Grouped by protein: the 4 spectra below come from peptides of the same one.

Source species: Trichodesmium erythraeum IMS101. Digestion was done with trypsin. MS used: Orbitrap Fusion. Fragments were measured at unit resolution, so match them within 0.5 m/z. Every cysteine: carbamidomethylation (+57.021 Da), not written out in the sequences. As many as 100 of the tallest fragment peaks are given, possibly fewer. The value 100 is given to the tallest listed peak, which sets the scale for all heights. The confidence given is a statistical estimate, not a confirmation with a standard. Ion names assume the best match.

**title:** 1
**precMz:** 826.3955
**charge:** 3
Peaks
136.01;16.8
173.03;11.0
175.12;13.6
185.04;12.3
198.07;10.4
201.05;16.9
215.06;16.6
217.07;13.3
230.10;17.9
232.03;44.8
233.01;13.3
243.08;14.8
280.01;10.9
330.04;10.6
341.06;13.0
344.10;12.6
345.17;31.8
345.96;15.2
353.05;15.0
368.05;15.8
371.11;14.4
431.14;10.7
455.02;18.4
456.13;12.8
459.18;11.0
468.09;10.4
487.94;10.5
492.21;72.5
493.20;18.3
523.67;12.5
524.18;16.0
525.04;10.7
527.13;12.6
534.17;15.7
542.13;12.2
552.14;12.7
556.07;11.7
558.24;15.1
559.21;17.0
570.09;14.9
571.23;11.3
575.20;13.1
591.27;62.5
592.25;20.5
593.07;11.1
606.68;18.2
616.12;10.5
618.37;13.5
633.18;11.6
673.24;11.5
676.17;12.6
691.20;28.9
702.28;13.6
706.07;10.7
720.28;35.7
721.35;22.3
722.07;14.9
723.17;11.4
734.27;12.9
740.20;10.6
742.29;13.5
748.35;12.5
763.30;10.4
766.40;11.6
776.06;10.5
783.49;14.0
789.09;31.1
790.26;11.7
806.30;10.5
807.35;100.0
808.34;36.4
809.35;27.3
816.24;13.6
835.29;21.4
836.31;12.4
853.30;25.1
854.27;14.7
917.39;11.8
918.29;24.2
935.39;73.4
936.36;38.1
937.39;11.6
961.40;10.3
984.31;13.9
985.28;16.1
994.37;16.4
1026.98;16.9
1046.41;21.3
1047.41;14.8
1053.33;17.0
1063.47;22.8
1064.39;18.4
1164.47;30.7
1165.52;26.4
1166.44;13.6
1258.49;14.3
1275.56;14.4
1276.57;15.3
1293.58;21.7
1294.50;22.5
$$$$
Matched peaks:
175.12  y1
232.03  y2
345.17  y3
492.21  y4
591.27  y5
720.28  y6
807.35  y7
935.39  y8
1063.47  y9
1164.47  y10
1293.58  y11
368.05  b3
455.02  b4
570.09  b5
740.20  b7
853.30  b8
984.31  b9
215.06  y2-NH3
702.28  y6-H2O
917.39  y8-H2O
552.14  b5-H2O
835.29  b8-H2O
1053.33  b10-H2O
542.13  a5
1046.41  y9-NH3 or y19-H2O++
136.01  Y immonium
493.20  y4 isotope
592.25  y5 isotope
808.34  y7 isotope
836.31  b8-H2O isotope
854.27  b8 isotope
936.36  y8 isotope
1064.39  y9 isotope
1165.52  y10 isotope
First choice: YGM[Oxidation]SDLGLMSLETQQSEVFLGR, 0.99

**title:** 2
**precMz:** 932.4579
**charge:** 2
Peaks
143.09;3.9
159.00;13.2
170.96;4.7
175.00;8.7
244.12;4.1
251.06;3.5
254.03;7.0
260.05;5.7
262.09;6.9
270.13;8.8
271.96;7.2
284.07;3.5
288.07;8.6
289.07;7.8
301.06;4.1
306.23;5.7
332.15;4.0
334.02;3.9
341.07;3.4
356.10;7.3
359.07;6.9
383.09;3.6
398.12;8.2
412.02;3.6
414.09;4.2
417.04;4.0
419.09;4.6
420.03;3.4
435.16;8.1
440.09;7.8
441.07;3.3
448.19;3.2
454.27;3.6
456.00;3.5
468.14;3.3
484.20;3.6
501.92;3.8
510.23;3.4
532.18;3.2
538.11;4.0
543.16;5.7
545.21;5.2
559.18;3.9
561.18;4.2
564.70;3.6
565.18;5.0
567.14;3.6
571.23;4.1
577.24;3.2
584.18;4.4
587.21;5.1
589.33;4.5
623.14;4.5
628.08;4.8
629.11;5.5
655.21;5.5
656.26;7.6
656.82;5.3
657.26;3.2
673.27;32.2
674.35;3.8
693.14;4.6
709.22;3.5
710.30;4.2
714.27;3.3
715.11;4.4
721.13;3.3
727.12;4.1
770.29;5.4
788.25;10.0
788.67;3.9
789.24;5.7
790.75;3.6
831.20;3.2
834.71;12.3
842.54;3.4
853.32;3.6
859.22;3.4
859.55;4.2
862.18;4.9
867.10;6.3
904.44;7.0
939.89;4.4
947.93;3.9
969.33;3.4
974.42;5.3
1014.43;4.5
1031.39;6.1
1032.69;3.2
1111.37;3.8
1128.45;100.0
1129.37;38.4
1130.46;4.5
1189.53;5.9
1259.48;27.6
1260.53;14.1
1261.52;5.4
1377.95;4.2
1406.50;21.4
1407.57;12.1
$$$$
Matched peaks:
175.00  y1
262.09  y2
545.21  y5
673.27  y6
788.25  y7
1031.39  y9
1128.45  y10
1259.48  y11
1406.50  y12
170.96  b2
271.96  b3
656.26  y6-NH3
770.29  y7-H2O
1014.43  y9-NH3
254.03  b3-H2O
440.09  b4-H2O
587.21  b5-H2O
143.09  a2
577.24  a5
159.00  W immonium
674.35  y6 isotope
1129.37  y10 isotope
1260.53  y11 isotope
1407.57  y12 isotope
First choice: GLTWFMPNEDQGLISR, 0.99

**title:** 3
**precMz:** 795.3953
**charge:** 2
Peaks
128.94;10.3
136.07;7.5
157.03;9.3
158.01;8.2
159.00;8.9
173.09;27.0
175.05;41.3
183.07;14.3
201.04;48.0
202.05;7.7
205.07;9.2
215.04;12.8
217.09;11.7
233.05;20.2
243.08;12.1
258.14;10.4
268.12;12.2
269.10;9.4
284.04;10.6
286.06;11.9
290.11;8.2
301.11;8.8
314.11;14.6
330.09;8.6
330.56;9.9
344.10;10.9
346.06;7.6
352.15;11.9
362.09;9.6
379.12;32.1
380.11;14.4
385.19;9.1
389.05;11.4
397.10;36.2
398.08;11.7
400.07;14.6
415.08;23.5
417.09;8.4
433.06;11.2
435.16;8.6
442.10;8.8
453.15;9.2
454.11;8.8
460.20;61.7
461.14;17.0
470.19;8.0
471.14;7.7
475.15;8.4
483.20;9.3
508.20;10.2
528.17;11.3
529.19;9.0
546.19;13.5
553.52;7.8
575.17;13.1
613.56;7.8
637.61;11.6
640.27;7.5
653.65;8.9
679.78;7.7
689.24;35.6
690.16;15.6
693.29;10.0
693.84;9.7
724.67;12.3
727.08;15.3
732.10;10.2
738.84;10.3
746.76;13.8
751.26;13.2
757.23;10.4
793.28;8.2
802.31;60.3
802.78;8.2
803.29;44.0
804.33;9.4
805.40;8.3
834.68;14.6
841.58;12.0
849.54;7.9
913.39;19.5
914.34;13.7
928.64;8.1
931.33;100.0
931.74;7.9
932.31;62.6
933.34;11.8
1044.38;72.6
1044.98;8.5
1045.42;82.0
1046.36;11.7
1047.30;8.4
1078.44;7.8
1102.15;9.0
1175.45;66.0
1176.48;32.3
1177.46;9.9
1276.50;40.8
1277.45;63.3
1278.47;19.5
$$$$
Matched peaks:
175.05  y1
290.11  y2
389.05  y3
460.20  y4
575.17  y5
689.24  y6
802.31  y7
931.33  y8
1044.38  y9
1175.45  y10
1276.50  y11
201.04  b2
314.11  b3
415.08  b4
546.19  b5
157.03  y1-H2O
442.10  y4-H2O
183.07  b2-H2O
397.10  b4-H2O
528.17  b5-H2O
173.09  a2
286.06  a3
398.08  b4-H2O isotope
461.14  y4 isotope
690.16  y6 isotope
1176.48  y10 isotope
First choice: EAITMLEINDAVDR, 0.99

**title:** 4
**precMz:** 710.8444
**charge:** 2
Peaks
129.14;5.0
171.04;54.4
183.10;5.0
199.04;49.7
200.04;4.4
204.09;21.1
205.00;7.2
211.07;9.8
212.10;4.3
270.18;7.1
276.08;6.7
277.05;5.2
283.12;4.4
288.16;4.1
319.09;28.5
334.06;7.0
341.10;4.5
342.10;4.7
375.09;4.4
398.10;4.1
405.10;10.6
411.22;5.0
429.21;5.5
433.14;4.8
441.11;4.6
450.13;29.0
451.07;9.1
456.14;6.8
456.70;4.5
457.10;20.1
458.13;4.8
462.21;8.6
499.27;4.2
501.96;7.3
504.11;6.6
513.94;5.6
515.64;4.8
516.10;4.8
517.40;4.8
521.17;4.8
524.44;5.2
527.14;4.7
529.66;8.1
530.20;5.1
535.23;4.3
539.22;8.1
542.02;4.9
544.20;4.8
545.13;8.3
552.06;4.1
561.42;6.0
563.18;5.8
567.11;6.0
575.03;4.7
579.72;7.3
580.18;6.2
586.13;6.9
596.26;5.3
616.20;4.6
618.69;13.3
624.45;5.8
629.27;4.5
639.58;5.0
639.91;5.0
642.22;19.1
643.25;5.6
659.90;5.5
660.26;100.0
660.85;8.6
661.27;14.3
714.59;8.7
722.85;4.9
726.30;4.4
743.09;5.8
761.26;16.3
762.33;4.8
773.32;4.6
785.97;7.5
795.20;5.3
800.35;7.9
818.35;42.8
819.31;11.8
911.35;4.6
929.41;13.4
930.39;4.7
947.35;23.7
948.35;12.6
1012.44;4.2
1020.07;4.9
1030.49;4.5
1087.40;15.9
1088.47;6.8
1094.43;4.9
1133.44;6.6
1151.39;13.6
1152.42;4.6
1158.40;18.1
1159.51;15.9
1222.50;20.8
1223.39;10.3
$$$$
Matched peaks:
204.09  y2
319.09  y3
450.13  y4
563.18  y5
818.35  y8
947.35  y9
1094.43  y10
1151.39  y11
1222.50  y12
199.04  b2
270.18  b3
433.14  y4-NH3
545.13  y5-H2O
800.35  y8-H2O
929.41  y9-H2O
1133.44  y11-H2O
456.14  b5-H2O
457.10  b5-NH3
171.04  a2
642.22  b7-H2O or y6-H2O
660.26  y6 or b7
761.26  b8 or y7
451.07  y4 isotope
458.13  b5-NH3 isotope
819.31  y8 isotope
948.35  y9 isotope
1152.42  y11 isotope
1223.39  y12 isotope
First choice: VVAGM[Oxidation]EGTPLMDGK, 0.99

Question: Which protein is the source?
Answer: ATP-dependent zinc metalloprotease FtsH (ftsH, Q10W04).

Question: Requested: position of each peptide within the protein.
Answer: EAITMLEINDAVDR (399-412), VVAGMEGTPLMDGK (413-426), GLTWFMPNEDQGLISR (464-479), YGMSDLGLMSLETQQSEVFLGR (527-548).

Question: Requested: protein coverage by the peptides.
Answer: Of 628 residues, they cover 66 (11%).